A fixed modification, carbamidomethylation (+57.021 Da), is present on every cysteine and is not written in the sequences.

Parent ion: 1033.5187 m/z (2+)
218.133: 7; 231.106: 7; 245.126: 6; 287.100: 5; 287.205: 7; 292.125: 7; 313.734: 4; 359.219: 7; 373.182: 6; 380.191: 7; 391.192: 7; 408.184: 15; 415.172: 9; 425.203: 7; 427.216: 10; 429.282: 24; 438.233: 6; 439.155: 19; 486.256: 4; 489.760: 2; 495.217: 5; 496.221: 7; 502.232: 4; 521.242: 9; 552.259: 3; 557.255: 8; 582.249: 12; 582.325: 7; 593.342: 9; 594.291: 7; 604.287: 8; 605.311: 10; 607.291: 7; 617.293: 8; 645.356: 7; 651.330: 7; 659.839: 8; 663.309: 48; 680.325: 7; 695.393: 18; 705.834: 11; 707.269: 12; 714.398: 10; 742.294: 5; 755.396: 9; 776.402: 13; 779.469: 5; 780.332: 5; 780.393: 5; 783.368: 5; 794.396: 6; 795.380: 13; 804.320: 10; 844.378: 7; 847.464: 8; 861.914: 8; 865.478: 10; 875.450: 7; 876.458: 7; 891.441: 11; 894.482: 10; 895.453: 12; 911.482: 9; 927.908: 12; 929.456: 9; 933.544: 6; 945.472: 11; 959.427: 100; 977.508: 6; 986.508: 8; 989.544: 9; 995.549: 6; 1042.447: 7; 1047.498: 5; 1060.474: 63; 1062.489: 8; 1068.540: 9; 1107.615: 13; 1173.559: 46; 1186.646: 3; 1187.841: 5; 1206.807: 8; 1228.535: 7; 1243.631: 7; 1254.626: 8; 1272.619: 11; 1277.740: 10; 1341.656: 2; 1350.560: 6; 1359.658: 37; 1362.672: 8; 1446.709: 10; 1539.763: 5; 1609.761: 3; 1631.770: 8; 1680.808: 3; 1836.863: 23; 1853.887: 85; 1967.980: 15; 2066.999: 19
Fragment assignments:
y8: 959.427
y16: 1853.887
y9: 1060.474
y10: 1173.559
y12: 1359.658
y16-NH3: 1836.863
b7-H2O: 776.402
b10: 1107.615
internal PFYSS: 582.249
y11: 1272.619
y13: 1446.709
y5: 604.287
y11-H2O: 1254.626
y7-H2O: 844.378
b8-H2O isotope: 876.458
b8-H2O: 875.450
y12 2+: 680.325
b7: 794.396
y14: 1609.761
b11-H2O: 1186.646
y12-H2O: 1341.656
Proposed sequence: VLPFYSSVLTPEEQEEAK (confident, 99%)
Monoisotopic mass: 2065.0256 Da
Matched intensity: 41%
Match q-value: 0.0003
Taxon: Mus musculus
Residues whose order the peaks leave open: V1-L2, P3-F4, P11-E13, Q14-K18

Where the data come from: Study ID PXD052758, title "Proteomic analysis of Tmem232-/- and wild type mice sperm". Sample species: Mus musculus. Conditions of this sample: material: sperm from caudal epididymis; time: 8 weeks old; multiplexed genotypes: Tmem232 knockout and wild type. The digestion used trypsin. Instrument for these spectra: timsTOF Pro. The software merged each recognised isotope cluster into one peak at charge 1.